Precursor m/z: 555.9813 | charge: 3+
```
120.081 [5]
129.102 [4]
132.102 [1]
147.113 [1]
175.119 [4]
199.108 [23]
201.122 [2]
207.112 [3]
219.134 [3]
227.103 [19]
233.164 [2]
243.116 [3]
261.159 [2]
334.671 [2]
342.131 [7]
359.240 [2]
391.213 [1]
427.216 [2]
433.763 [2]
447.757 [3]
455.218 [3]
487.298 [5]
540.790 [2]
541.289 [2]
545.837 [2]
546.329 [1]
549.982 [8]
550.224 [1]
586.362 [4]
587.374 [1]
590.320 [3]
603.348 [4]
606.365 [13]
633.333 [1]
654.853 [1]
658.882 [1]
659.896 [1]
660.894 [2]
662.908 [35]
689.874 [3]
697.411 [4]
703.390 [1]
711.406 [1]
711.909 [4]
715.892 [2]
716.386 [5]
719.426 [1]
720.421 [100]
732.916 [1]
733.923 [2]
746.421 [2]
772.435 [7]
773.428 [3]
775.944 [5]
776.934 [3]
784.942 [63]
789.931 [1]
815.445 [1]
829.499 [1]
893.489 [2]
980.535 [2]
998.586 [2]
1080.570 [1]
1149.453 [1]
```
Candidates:
1) PEDLGRLLGEVQALR (99%)
Modifications: none | Molecular formula: C72H124N22O23 | Monoisotopic mass: 1664.9210 Da | Precursor mass error: +0.7 ppm | Explained intensity: 82% | Backbone bonds with an ion: 12 of 14 | Measured neutral mass: 1664.922 Da | Residues whose order the peaks leave open: G5-R6, G9-E10
Assigned peaks: 175.119 = y1; 199.108 = a2; 227.103 = b2; 334.671 = b6^2; 342.131 = b3; 359.240 = y3; 391.213 = b7^2; 427.216 = a4; 447.757 = b8^2; 455.218 = b4; 487.298 = y4; 540.790 = b10^2; 541.289 = b10^2+i; 549.982 = parent-18^3; 586.362 = y5; 590.320 = b11^2; 606.365 = y11^2; 662.908 = y12^2; 689.874 = b13^2; 697.411 = y6-18; 711.406 = y13-18^2; 711.909 = y13-17^2; 720.421 = y13^2; 746.421 = b14^2; 772.435 = y7; 775.944 = y14-18^2; 784.942 = y14^2; 998.586 = y9; 1080.570 = b10

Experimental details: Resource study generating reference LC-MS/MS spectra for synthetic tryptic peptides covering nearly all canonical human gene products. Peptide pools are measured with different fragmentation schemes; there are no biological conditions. Recorded for this sample: run type: standard. Fragmentation: HCD. The peptides are synthetic standards.